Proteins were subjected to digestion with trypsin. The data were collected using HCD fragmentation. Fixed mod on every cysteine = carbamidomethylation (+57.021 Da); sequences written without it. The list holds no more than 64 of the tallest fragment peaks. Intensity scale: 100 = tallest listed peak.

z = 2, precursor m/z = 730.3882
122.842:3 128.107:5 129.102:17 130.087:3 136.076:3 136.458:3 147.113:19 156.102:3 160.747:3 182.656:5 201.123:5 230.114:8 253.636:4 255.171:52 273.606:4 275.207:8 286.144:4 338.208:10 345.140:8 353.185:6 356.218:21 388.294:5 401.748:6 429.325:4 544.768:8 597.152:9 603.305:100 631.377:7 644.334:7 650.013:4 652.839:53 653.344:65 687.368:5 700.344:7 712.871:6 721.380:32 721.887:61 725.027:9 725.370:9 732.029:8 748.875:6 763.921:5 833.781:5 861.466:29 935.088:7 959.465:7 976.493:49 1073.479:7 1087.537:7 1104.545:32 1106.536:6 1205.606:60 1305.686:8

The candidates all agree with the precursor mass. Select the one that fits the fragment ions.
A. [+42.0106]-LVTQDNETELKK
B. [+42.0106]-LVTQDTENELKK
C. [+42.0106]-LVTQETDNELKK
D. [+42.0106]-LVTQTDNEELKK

Best fit: B
b and y ion matches: 12 for A, 14 for B, 12 for C and 12 for D.

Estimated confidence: 99%
Peak assignments:
147.113: y(1)
275.207: y(2)
388.294: y(3)
631.377: y(5)
861.466: y(7)
976.493: y(8)
1104.545: y(9)
1205.606: y(10)
603.305: y(10)++
652.839: y(11)++
156.102: b(1)
255.171: b(2)
356.218: b(3)
700.344: b(6)
129.102: y(1)-H2O
130.087: y(1)-NH3
959.465: y(8)-NH3
1087.537: y(9)-NH3
644.334: y(11)-NH3++
338.208: b(3)-H2O
128.107: a(1)
721.380: precursor-H2O++
201.123: int(VT)
230.114: int(TQ)
345.140: int(TQD)
653.344: y(11)++ 13C